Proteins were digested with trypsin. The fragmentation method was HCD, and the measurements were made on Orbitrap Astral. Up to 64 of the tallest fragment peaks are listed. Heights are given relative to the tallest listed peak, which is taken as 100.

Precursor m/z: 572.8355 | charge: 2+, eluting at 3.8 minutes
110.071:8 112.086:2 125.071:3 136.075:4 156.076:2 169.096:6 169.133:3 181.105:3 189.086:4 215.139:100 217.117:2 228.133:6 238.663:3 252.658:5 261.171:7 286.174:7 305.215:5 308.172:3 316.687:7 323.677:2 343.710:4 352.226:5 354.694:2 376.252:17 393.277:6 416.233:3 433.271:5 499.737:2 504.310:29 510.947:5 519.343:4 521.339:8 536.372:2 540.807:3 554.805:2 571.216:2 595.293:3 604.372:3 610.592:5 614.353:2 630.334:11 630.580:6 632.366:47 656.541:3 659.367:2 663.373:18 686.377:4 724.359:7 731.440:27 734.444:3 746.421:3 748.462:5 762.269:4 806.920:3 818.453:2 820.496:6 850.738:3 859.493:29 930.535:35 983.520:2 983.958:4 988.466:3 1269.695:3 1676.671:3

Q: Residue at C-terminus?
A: Valine, symbol V.

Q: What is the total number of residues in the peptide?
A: It has 8 residues.

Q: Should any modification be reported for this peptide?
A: Modified: yes (a TMTpro tag on the N-terminus).

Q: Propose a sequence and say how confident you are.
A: (tmtpro)-AQQVQAPV
Estimated probability: 0.98
Runners-up: -

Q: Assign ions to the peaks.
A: 215.139: y2; 286.174: y3; 376.252: b1; 504.310: b2; 632.366: b3; 731.440: b4; 859.493: b5; 930.535: b6; 614.353: b3-H2O; 604.372: a3; 169.096: AP internal; 228.133: QV internal; 305.215: cleaved tag

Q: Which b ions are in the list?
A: b1, b2, b3, b4, b5 and b6.

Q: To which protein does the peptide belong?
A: Protein-arginine deiminase type-1 (PADI1, Q9ULC6), residues 454 to 461 (shared; other genes: 3).

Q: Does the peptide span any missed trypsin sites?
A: No missed sites.

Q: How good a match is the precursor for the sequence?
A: A theoretical m/z of 572.8359 puts the error at -0.7 ppm.